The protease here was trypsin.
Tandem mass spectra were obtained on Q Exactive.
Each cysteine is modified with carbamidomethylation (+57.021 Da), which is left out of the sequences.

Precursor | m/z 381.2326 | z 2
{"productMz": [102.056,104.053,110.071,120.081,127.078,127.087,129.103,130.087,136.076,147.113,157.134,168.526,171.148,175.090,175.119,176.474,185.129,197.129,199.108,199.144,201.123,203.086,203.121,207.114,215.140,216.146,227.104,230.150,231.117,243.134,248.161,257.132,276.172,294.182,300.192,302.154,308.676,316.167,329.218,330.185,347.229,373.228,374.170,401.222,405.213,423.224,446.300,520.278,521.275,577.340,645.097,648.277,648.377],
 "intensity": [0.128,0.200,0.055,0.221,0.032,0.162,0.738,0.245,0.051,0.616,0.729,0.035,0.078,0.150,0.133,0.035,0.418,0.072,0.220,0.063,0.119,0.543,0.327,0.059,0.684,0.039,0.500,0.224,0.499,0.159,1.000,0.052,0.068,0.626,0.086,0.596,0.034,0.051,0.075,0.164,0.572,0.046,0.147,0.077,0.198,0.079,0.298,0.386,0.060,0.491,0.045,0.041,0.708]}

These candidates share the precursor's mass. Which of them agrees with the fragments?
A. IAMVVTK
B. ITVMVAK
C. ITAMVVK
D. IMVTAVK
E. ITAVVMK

Best fit: A

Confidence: very strong, 99%
Ions assigned:
104.053	imm. M
129.103	y(1)-H2O
130.087	y(1)-NH3
147.113	y(1)
157.134	a(2)
171.148	internal VV-CO
175.090	internal AM-CO
185.129	b(2)
199.144	internal VV
201.123	internal VT
203.086	internal AM
203.121	internal MV-CO
215.140	y(4)-NH3²⁺
230.150	y(2)-H2O
231.117	internal MV
248.161	y(2)
300.192	internal VVT
302.154	internal AMV
316.167	b(3)
329.218	y(3)-H2O
330.185	internal MVV
347.229	y(3)
401.222	internal AMVV
446.300	y(4)
577.340	y(5)
648.377	y(6)